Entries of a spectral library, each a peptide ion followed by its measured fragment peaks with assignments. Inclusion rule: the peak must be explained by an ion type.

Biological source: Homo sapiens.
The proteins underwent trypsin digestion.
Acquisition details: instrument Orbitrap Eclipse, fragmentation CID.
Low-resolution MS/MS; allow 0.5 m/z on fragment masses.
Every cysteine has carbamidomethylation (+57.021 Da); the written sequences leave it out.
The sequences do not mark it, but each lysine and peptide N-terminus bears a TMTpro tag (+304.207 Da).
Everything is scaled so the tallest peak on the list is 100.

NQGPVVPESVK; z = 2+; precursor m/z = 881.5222
419.20(9) [b1]
451.30(29) [y1]
522.39(6) [y7-H2O^2]
547.33(15) [b2]
550.40(9) [y2]
604.31(14) [b3]
637.45(14) [y3]
638.54(6) [y3 M+1]
782.56(6) [b5-H2O]
800.45(43) [b5]
801.52(7) [b5 M+1]
845.62(7) [y5-H2O]
863.49(100) [y5]
864.46(29) [y5 M+1]
872.81(11) [p-H2O^2]
899.52(74) [b6]
900.47(13) [b6 M+1]
962.56(17) [y6]
1125.62(16) [b8]
1141.64(15) [y8-NH3]
1158.67(14) [y8]
1159.73(6) [y8 M+1]
1212.64(7) [b9]
1215.72(16) [y9]
1311.71(21) [b10]
1326.68(6) [y10-NH3]
Reliability: 99%

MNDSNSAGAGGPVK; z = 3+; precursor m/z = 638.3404
324.37(74) [y3^2]
352.80(22) [y4^2]
445.41(22) [y7^2]
451.28(100) [y1]
452.31(19) [y1 M+1]
480.83(21) [y8^2]
512.86(16) [b7^2]
541.34(32) [b8^2]
550.27(19) [b2 or y2]
576.88(97) [b9^2]
605.37(87) [b10^2]
625.04(64) [y11^2]
647.38(89) [y3]
648.40(32) [y3 M+1]
704.43(38) [y4]
705.44(17) [y4 M+1]
731.99(53) [b13^2]
761.42(46) [y5]
762.40(14) [y5 M+1]
866.35(18) [b5]
960.46(29) [y8]
1024.40(15) [b7]
1266.46(35) [b11]
1267.48(19) [b11 M+1]
Reliability: 99%